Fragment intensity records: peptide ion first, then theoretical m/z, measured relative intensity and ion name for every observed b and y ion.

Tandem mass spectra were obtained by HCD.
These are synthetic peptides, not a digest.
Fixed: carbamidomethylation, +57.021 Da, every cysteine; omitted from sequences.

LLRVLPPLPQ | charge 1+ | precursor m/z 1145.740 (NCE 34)
pic 147.076 intensité 2 y(1)
pic 227.175 intensité 5 b(2)
pic 244.129 intensité 17 y(2)
pic 357.213 intensité 2 y(3)
pic 383.277 intensité 20 b(3)
pic 454.266 intensité 3 y(4)
pic 482.345 intensité 11 b(4)
pic 551.319 intensité 100 y(5)
pic 595.429 intensité 29 b(5)
pic 664.403 intensité 3 y(6)
pic 692.482 intensité 2 b(6)
pic 789.535 intensité 1 b(7)
pic 902.619 intensité 8 b(8)
pic 919.572 intensité 2 y(8)
pic 999.671 intensité 4 b(9)
pic 1032.656 intensité 1 y(9)

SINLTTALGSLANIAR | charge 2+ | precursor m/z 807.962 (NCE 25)
pic 175.119 intensité 12 y(1)
pic 201.123 intensité 10 b(2)
pic 246.156 intensité 13 y(2)
pic 315.166 intensité 36 b(3)
pic 428.250 intensité 18 b(4)
pic 473.283 intensité 16 y(4)
pic 529.298 intensité 16 b(5)
pic 544.320 intensité 22 y(5)
pic 594.341 intensité 10 y(12)(2+)
pic 657.404 intensité 6 y(6)
pic 701.383 intensité 14 b(7)
pic 744.436 intensité 19 y(7)
pic 801.458 intensité 100 y(8)
pic 814.467 intensité 17 b(8)
pic 914.542 intensité 76 y(9)
pic 985.579 intensité 32 y(10)
pic 1086.627 intensité 41 y(11)
pic 1187.674 intensité 35 y(12)
pic 1300.758 intensité 8 y(13)

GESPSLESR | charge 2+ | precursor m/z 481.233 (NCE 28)
pic 175.119 intensité 1 y(1)
pic 187.071 intensité 43 b(2)
pic 262.151 intensité 11 y(2)
pic 274.103 intensité 15 b(3)
pic 296.158 intensité 2 y(5)(2+)
pic 344.685 intensité 100 y(6)(2+)
pic 371.156 intensité 1 b(4)
pic 388.201 intensité 59 y(7)(2+)
pic 391.194 intensité 13 y(3)
pic 504.278 intensité 12 y(4)
pic 571.272 intensité 1 b(6)
pic 591.310 intensité 30 y(5)
pic 688.362 intensité 68 y(6)
pic 700.315 intensité 1 b(7)
pic 775.394 intensité 44 y(7)

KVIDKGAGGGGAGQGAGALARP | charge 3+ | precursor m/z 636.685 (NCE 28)
pic 116.071 intensité 6 y(1)
pic 228.171 intensité 8 b(2)
pic 272.172 intensité 6 y(2)
pic 341.255 intensité 11 b(3)
pic 343.209 intensité 15 y(3)
pic 420.738 intensité 5 y(9)(2+)
pic 449.249 intensité 3 y(10)(2+)
pic 456.282 intensité 23 b(4)
pic 456.293 intensité 23 y(4)
pic 470.764 intensité 5 b(11)(2+)
pic 506.283 intensité 13 b(12)(2+)
pic 527.330 intensité 11 y(5)
pic 534.793 intensité 12 b(13)(2+)
pic 541.789 intensité 2 y(13)(2+)
pic 570.299 intensité 3 y(14)(2+)
pic 584.352 intensité 71 y(6)
pic 598.810 intensité 36 y(15)(2+)
pic 598.823 intensité 36 b(14)(2+)
pic 627.333 intensité 20 b(15)(2+)
pic 641.398 intensité 2 b(6)
pic 655.389 intensité 27 y(7)
pic 662.839 intensité 20 y(17)(2+)
pic 662.852 intensité 20 b(16)(2+)
pic 691.363 intensité 5 b(17)(2+)
pic 712.410 intensité 100 y(8)
pic 726.881 intensité 16 b(18)(2+)
pic 726.887 intensité 16 y(18)(2+)
pic 769.457 intensité 2 b(8)
pic 784.400 intensité 15 y(19)(2+)
pic 818.942 intensité 2 b(20)(2+)
pic 826.478 intensité 4 b(9)
pic 840.469 intensité 12 y(9)
pic 840.942 intensité 41 y(20)(2+)
pic 890.477 intensité 23 y(21)(2+)
pic 897.490 intensité 26 y(10)
pic 940.521 intensité 5 b(11)
pic 968.527 intensité 2 y(11)
pic 1011.558 intensité 12 b(12)
pic 1025.549 intensité 2 y(12)
pic 1068.580 intensité 11 b(13)
pic 1196.613 intensité 4 y(15)
pic 1196.638 intensité 4 b(14)

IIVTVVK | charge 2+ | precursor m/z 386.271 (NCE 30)
pic 147.113 intensité 18 y(1)
pic 227.175 intensité 21 b(2)
pic 246.181 intensité 39 y(2)
pic 326.244 intensité 1 b(3)
pic 345.250 intensité 15 y(3)
pic 427.292 intensité 1 b(4)
pic 446.297 intensité 26 y(4)
pic 545.366 intensité 100 y(5)
pic 658.450 intensité 40 y(6)

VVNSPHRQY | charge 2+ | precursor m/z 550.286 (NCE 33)
pic 199.144 intensité 25 b(2)
pic 302.154 intensité 4 y(4)(2+)
pic 313.187 intensité 11 b(3)
pic 350.680 intensité 18 y(5)(2+)
pic 394.196 intensité 9 y(6)(2+)
pic 400.219 intensité 5 b(4)
pic 451.217 intensité 18 y(7)(2+)
pic 459.749 intensité 6 b(8)(2+)
pic 466.241 intensité 13 y(3)
pic 500.752 intensité 17 y(8)(2+)
pic 603.300 intensité 8 y(4)
pic 700.353 intensité 68 y(5)
pic 787.385 intensité 34 y(6)
pic 790.432 intensité 6 b(7)
pic 901.427 intensité 100 y(7)
pic 1000.496 intensité 6 y(8)